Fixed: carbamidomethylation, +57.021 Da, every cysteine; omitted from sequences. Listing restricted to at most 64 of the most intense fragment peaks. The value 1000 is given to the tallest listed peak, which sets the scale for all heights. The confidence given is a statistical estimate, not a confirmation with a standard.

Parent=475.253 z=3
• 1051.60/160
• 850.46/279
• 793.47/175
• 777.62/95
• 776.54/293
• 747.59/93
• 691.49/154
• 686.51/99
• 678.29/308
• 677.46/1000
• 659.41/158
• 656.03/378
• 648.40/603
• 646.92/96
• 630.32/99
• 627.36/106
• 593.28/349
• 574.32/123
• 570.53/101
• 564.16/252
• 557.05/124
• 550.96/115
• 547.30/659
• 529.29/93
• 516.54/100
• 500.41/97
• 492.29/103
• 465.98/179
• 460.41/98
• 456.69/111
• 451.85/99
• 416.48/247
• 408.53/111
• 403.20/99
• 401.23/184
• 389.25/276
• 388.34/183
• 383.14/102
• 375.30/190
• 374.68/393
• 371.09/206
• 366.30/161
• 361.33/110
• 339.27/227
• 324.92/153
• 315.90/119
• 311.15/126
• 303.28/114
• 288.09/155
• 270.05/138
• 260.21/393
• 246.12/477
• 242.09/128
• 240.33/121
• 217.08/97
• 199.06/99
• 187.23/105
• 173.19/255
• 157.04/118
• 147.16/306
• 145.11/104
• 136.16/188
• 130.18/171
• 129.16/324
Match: LYREDVTASEIK (0.98)
PTMs: none
Theoretical neutral mass: 1422.7355 Da
Share of listed intensity explained: 44%
Bond coverage: 7 of 11
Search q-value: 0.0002
Peak labels: 129.16 = y(1)-H2O | 136.16 = Imm-Y | 147.16 = y(1) | 260.21 = y(2) | 324.92 = y(6)^2 | 339.27 = b(5)^2 | 374.68 = y(7)^2 | 389.25 = y(3) | 547.30 = y(5) | 648.40 = y(6) | 656.03 = y(11)^2 | 677.46 = b(5) | 678.29 = b(5) M+1 | 747.59 = y(7) | 776.54 = b(6) | 777.62 = b(6) M+1

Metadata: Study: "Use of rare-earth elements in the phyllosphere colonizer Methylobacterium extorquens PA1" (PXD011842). Biological source: Methylorubrum extorquens PA1. Experimental condition: strain: PA1; material: bacterial cells. Protein cleavage by trypsin. For these measurements the instrument was Orbitrap Fusion and fragmentation was done by HCD. Fragment m/z values are accurate only to about 0.5.